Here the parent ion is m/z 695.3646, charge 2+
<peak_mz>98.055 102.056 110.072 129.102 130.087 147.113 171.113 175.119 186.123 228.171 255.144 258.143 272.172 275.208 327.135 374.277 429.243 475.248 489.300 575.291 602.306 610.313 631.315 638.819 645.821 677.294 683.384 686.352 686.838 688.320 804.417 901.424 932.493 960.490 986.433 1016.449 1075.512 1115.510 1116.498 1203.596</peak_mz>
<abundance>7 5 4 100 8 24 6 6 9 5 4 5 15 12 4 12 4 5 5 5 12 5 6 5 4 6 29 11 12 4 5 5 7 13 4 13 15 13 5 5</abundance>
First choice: LGASEKDAEDVKK (prob. 0.99)
Precursor error: -0.1 ppm | Bonds covered: 8 of 12 | Source protein: Serine/threonine-protein kinase N2 (PKN2, Q16513) | Position in protein: 900-912 | Order not fixed by the main ion series: A3-E5, D7-E9
Peak labels:
* 102.06 = E immonium
* 129.10 = y1-H2O
* 130.09 = y1-NH3
* 147.11 = y1
* 171.11 = b2
* 275.21 = y2
* 374.28 = y3
* 489.30 = y4
* 610.31 = y11^2+
* 638.82 = y12^2+
* 686.35 = precursor-H2O^2+
* 686.84 = precursor-NH3^2+
* 804.42 = y7
* 901.42 = b9
* 932.49 = y8
* 1016.45 = b10
* 1115.51 = b11

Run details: Species in the dataset: Homo sapiens and Mus musculus. Cleavage enzyme: trypsin. Instrument used: Q Exactive.